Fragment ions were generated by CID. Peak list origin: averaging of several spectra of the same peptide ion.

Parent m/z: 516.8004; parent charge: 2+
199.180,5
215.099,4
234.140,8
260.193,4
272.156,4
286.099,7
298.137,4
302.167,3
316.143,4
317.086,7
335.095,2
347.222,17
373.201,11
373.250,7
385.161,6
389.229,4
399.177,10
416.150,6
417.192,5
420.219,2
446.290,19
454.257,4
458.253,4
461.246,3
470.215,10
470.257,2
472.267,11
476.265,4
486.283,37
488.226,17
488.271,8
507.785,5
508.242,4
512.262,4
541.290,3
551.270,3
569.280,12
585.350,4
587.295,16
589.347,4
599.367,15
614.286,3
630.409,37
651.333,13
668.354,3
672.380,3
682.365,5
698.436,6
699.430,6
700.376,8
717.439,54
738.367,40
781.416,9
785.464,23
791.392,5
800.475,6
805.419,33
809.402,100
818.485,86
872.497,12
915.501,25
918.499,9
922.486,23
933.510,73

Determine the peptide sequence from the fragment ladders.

Precursor neutral mass is 1031.586 Da (m/z 516.8004, charge state 2+).

y series, C-terminal end first, starting from the mass of water plus a proton (19.018):
y2 234.140: +215.122 = perhaps K + S (order unknown)
y3 347.222: +113.082 = L/I
y4 446.290: +99.068 = V
y6 630.409: +184.119 = perhaps A + L/I (order unknown)
y7 717.439: +87.030 = S
y8 818.485: +101.046 = T
y9 933.510: +115.025 = D
From the last y ion to the intact peptide (MH+): 99.08 = V

b ladder (N-terminus first), start = proton (1.007):
b2 215.099: +214.092 = perhaps D + V (order unknown)
b3 316.143: +101.044 = T
b? 587.295: +271.152 = a gap of unknown composition

Result: VDTS<gap 184.119>VL<gap 215.122>, incomplete where a mass is shown. L stands for leucine or isoleucine, which have the same mass.

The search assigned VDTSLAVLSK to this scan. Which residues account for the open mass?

184.119 = LA (calculated 184.121)
215.122 = SK (calculated 215.127)
The peptide's calculated mass is 1031.586 Da.

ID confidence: 99%
Peaks accounted for: [(234.140, "y2 +SK"), (347.222, "y3 +L"), (446.290, "y4 +V"), (630.409, "y6 +LA"), (717.439, "y7 +S"), (818.485, "y8 +T"), (933.510, "y9 +D"), (215.099, "b2 +VD"), (316.143, "b3 +T"), (587.295, "b6 +SLA"), (699.430, "y7-H2O"), (800.475, "y8-H2O"), (915.501, "y9-H2O"), (458.253, "y9-H2O^2"), (298.137, "b3-H2O"), (385.161, "b4-H2O"), (569.280, "b6-H2O"), (668.354, "b7-H2O"), (507.785, "prec-H2O^2"), (272.156, "int(SLA)"), (302.167, "int(TSL)"), (373.201, "int(TSLA)"), (417.192, "int(DTSL)")]